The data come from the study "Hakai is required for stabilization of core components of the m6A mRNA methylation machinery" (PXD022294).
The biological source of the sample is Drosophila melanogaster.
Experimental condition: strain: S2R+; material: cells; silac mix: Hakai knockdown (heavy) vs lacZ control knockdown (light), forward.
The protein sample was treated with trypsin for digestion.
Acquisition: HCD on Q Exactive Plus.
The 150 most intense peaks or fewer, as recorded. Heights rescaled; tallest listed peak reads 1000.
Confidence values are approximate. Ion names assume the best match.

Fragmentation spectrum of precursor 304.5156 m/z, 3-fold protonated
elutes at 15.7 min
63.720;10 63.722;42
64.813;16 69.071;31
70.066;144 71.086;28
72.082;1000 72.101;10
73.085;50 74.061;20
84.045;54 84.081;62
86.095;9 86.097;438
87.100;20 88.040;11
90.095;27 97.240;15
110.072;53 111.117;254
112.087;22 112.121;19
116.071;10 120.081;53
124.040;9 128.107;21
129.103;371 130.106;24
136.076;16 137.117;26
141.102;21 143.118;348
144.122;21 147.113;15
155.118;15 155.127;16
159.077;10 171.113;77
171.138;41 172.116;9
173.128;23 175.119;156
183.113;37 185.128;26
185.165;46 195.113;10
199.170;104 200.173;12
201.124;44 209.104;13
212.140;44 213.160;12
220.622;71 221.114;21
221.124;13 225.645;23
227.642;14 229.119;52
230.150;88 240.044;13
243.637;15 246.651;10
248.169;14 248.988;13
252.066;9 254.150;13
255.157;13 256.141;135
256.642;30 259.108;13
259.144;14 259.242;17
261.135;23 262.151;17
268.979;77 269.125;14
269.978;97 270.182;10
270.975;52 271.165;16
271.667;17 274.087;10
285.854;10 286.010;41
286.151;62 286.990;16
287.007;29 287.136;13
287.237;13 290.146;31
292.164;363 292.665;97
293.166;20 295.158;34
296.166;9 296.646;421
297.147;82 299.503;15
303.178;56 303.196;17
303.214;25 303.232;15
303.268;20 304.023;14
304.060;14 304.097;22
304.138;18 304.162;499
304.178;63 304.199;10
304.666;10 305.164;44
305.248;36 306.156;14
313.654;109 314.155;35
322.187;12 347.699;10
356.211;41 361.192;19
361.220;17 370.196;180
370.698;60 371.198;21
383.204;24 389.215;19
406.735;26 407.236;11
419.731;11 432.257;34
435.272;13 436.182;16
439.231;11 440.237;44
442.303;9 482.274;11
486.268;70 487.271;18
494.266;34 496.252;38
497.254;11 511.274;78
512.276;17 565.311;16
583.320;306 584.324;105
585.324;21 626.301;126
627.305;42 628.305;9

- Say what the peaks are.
  - 72.082: Imm-V
- 292.164: y5++
- 583.320: y5+
- 175.119: y1+
- 70.066: Imm-P
- 584.324: y5+ isotope
- 292.665: y5++ isotope
- 486.268: y4+
- 84.081: Imm-K-NH3
- 73.085: Imm-V isotope
- 201.124: b2+
- 356.211: y6++
- 183.113: b2-H2O+
- 290.146: y2+
- 406.735: y7++
- 173.128: a2+
- 112.087: Imm-R-NH3
- 585.324: y5+ 2nd isotope
- 74.061: Imm-T
- 293.166: y5++ 2nd isotope
- 389.215: y3+
- 487.271: y4+ isotope
- 565.311: y5-H2O+
- 243.637: y4++
- 88.040: Imm-D
- 407.236: y7++ isotope
- 347.699: y6-NH3++
- 195.113: y3++

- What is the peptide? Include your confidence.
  {"VTKPPVDR": "99%"}

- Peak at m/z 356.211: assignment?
  m/z 356.211 is due to y6++, that is, the last 6 residues (KPPVDR), charge 2+.

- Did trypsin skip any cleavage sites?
  Missed sites: 0.

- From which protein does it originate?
  FI21110p1 (Dmel\CG15747, Q9VYE3), residues 351 to 358; it is shared, with other genes numbering 1.